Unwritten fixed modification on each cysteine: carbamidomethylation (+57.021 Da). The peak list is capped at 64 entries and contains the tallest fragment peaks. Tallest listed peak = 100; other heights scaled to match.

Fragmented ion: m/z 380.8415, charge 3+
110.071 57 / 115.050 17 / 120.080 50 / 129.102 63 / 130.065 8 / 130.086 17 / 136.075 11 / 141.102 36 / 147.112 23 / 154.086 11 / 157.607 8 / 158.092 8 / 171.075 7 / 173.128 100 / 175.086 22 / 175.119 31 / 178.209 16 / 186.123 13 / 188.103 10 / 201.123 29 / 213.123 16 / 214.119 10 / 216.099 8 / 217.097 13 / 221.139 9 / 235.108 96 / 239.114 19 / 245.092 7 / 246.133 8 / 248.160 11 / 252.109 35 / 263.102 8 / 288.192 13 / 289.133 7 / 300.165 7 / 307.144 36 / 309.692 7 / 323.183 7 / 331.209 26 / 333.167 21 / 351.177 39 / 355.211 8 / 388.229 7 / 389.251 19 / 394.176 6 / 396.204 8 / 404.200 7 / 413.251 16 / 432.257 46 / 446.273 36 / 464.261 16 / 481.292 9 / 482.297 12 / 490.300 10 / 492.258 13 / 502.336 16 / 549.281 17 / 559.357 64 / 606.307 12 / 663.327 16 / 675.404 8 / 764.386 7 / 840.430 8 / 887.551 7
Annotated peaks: imm F (120.080); y1-H2O (129.102); y1-NH3 (130.086); y1 (147.112); a2 (235.108); b2-H2O (245.092); b2 (263.102); y2-H2O (289.133); y2 (307.144); y3 (549.281); y4 (663.327)
Possible identities:
1) DFNTNK[GG]CK (near certain)
Cleavages seen: 5 of 7; Residues whose order the peaks leave open: D1-F2, N3-T4

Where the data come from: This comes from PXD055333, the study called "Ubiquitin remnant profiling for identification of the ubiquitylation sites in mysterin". The sample derives from Homo sapiens. Experimental condition: strain: HEK293T; material: cells; genotype: mysterin RZ finger mutant (H4509A) overexpression; extract: K-ε-GG ubiquitin remnant peptide enrichment. For digestion, trypsin was used. Mass spectrometer Orbitrap Fusion Lumos, fragmentation HCD.